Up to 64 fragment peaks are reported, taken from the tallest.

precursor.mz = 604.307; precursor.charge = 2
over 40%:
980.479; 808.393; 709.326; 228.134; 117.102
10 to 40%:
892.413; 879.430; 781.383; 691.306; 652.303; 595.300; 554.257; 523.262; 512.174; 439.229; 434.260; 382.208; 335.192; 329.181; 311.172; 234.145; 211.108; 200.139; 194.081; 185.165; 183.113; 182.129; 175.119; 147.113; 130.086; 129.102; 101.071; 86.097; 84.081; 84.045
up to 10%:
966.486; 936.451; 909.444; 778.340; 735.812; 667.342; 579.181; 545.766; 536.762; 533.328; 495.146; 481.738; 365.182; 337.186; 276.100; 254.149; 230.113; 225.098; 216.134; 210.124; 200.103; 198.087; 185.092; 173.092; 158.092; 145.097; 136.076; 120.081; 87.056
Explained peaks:
mz,ion
175.12,y1
439.23,y3
554.26,y4
667.34,y5
781.38,y6
909.44,y7
980.48,y8
228.13,b2
158.09,y1-17
892.41,y7-17
481.74,y8-18^2
210.12,b2-18
211.11,b2-17
523.26,b5-18
101.07,a1
200.14,a2
595.30,prec-18^2
84.05,imm(Q-17)
86.10,imm(L/I)
87.06,imm(N)
136.08,imm(Y)
Call: QVAQNLDTYR (0.99)
Formula: C51H82N16O18; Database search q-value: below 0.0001; Order taken from the database: Q1-V2, T8-Y9

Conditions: Taxonomy: Dicentrarchus labrax. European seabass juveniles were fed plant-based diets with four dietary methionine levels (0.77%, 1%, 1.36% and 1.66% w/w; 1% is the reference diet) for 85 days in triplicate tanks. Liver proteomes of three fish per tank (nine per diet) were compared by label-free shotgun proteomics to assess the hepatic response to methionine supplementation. The sample: material: liver; time: 85 days of feeding. The peptides result from digestion with trypsin. Recorded on Q Exactive.